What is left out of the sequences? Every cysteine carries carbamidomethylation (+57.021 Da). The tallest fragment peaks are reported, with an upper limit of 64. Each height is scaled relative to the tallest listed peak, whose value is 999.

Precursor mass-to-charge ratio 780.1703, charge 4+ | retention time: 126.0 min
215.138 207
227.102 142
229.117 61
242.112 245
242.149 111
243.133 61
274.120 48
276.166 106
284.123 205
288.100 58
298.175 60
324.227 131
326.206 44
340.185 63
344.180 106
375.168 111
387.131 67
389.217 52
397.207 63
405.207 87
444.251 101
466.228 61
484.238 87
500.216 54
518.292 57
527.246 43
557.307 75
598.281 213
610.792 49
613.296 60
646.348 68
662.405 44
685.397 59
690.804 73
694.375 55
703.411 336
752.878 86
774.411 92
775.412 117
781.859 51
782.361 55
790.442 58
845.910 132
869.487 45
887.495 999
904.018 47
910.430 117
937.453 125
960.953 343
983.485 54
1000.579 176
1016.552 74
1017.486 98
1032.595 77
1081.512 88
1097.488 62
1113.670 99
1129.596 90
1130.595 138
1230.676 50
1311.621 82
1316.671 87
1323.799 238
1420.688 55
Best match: TLCPELPKDDAAPADLSPILLPSPPAYKK
Est. probability: 0.90
Modified residues: only the fixed ones; Chemical formula: C142H229N33O43S; Monoisotopic mass: 3116.6468 Da; Bonds covered: 9 of 28; Source protein: Transketolase (TKTL2, A0A671USA3); Position in protein: 292-320; Species: Sparus aurata; Observed mass: 3116.652 Da; Residues the ladder does not order: T1-L2, P4-A12, P13-S17, P18-I19, P24-K29
Peak labels:
215.138 207 b2
227.102 142 none
229.117 61 none
242.112 245 none
242.149 111 none
243.133 61 none
274.120 48 none
276.166 106 none
284.123 205 PAD internal
288.100 58 none
298.175 60 LSP internal
324.227 131 PIL internal
326.206 44 none
340.185 63 PEL internal
344.180 106 none
375.168 111 b3
387.131 67 CPE internal
389.217 52 none
397.207 63 PADL internal
405.207 87 none
444.251 101 y8++
466.228 61 none
484.238 87 PADLS internal
500.216 54 LCPE internal
518.292 57 none
527.246 43 PKDDA internal
557.307 75 PPAYK internal
598.281 213 PKDDAA internal
610.792 49 none
613.296 60 PSPPAY internal
646.348 68 none
662.405 44 y12++
685.397 59 none
690.804 73 none
694.375 55 none
703.411 336 y6
752.878 86 none
774.411 92 none
775.412 117 none
781.859 51 none
782.361 55 none
790.442 58 y7
845.910 132 none
869.487 45 y8-H2O
887.495 999 y8
904.018 47 y17++
910.430 117 none
937.453 125 b18-H2O++
960.953 343 none
983.485 54 none
1000.579 176 y9
1016.552 74 none
1017.486 98 none
1032.595 77 none
1081.512 88 none
1097.488 62 none
1113.670 99 y10
1129.596 90 none
1130.595 138 none
1230.676 50 none
1311.621 82 b12
1316.671 87 none
1323.799 238 y12
1420.688 55 none

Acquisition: Sample origin: Sparus aurata. The sample: material: skin mucus; treatment: hypoxia. Proteins were subjected to digestion with trypsin. Data were collected on Q Exactive.